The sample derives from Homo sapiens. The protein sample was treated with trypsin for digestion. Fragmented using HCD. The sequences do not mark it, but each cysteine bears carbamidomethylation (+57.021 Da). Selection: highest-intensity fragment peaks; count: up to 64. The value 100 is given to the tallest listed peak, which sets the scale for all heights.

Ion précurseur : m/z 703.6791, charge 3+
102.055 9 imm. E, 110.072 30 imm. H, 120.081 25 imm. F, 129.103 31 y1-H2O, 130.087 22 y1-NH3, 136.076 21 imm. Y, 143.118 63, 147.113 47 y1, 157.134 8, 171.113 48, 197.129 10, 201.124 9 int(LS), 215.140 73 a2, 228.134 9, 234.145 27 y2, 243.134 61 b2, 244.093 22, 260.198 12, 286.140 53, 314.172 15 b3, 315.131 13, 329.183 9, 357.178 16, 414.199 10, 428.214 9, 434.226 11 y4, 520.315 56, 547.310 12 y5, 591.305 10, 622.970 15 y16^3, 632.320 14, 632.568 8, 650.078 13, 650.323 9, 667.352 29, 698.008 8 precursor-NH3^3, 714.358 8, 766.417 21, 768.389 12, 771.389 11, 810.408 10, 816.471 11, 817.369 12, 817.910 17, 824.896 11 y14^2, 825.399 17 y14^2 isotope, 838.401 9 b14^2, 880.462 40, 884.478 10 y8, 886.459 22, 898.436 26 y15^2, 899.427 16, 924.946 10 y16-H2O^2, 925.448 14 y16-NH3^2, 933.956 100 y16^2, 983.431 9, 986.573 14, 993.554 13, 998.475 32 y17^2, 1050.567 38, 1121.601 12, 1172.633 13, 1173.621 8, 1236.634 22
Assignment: LEAFNSRYEDLSHLAESK, very high
Modifications: none; Theoretical neutral mass: 2108.0174 Da; Precursor mass error: -0.9 ppm; Bonds covered: 9 of 17; Source protein: Utrophin (UTRN, P46939); Location: 1311-1328; Measured neutral mass: 2108.015 Da; Stretches of unproven order: N5-D10, L11-H13, A15-E16